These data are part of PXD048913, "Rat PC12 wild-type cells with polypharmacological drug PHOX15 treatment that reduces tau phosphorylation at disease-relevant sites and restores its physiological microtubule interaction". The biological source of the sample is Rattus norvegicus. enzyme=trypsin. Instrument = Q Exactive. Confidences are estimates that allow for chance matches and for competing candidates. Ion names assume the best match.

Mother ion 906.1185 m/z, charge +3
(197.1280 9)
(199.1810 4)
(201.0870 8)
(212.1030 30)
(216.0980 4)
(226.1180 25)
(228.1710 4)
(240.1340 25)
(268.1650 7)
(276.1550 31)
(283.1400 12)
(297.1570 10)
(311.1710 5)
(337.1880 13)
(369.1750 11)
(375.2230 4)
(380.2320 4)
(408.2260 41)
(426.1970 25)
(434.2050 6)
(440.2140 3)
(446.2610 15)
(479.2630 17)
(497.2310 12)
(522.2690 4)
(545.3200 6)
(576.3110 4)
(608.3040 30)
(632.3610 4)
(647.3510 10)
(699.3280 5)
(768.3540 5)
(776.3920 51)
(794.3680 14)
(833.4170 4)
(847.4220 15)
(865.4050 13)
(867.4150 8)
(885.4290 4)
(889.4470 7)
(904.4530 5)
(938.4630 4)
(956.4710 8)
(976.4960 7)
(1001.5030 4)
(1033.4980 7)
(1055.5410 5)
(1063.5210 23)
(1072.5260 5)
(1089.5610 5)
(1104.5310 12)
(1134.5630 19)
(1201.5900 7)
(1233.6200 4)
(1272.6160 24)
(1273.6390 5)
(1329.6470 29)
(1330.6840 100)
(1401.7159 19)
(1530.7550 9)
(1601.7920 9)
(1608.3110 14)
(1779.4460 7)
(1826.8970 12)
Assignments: no assignments
Top candidate: unknown